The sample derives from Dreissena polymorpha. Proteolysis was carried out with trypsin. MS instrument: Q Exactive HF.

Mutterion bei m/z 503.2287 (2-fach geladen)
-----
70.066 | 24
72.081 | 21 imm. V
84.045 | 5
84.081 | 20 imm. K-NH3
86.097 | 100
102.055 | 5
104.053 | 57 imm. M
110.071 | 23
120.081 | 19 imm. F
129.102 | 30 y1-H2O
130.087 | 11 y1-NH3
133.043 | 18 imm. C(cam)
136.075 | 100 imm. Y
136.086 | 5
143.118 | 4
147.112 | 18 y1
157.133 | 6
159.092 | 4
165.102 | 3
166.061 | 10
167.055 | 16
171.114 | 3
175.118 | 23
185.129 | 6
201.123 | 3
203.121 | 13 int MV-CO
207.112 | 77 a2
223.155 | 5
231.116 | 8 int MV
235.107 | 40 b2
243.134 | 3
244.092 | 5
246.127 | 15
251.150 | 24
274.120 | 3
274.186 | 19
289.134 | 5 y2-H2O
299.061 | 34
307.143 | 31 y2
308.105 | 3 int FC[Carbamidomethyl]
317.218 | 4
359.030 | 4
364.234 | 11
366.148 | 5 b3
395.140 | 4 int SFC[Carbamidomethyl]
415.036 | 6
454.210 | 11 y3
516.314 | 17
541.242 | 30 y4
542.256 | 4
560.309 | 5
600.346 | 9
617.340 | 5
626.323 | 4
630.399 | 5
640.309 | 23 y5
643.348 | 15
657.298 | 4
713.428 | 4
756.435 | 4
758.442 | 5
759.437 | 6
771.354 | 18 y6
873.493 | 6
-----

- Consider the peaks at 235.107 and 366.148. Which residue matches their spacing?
  Here the gap is 131.041, a match for methionine (M) with its residue mass of 131.040.

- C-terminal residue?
  The residue is lysine (K).

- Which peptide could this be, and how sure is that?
  AYMVSFC[Carbamidomethyl]K [very strong]